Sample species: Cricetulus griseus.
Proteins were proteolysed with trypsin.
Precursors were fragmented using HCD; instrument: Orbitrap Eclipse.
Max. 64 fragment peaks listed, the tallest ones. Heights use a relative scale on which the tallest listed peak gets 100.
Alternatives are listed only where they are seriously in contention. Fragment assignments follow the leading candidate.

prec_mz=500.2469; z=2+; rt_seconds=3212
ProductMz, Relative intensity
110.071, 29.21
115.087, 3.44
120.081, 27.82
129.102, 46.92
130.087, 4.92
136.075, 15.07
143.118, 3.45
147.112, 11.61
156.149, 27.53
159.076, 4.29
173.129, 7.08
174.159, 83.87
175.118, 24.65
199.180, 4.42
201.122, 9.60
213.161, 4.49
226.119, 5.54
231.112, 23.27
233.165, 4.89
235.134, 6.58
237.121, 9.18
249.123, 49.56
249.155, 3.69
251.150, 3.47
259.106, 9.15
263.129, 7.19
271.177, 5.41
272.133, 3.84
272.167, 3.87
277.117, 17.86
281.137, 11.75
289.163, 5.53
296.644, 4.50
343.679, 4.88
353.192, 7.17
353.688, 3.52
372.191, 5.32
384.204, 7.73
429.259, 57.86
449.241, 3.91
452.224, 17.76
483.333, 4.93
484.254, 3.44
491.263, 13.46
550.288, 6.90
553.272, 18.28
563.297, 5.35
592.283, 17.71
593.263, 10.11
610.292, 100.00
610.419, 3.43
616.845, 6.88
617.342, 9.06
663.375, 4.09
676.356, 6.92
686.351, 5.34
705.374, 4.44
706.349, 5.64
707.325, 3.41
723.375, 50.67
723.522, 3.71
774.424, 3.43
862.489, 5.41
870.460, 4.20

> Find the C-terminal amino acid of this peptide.
Arginine [R].

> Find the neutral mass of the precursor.
Subtract 1.00728 from the m/z and multiply the result by 2: 998.479 Da.

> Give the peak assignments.
175.118 -> y1 +R, 289.163 -> y2 +N, 452.224 -> y3 +Y, 553.272 -> y4 +T, 610.292 -> y5 +G, 723.375 -> y6 +L, 277.117 -> b2 +EF, 272.133 -> y2-NH3, 592.283 -> y5-H2O, 593.263 -> y5-NH3, 296.644 -> y5-H2O²⁺, 706.349 -> y6-NH3, 259.106 -> b2-H2O, 372.191 -> b3-H2O, 249.123 -> a2, 159.076 -> int. GT, 120.081 -> Imm-F, 136.075 -> Imm-Y

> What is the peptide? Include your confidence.
EFLGTYNR (prob. 0.99)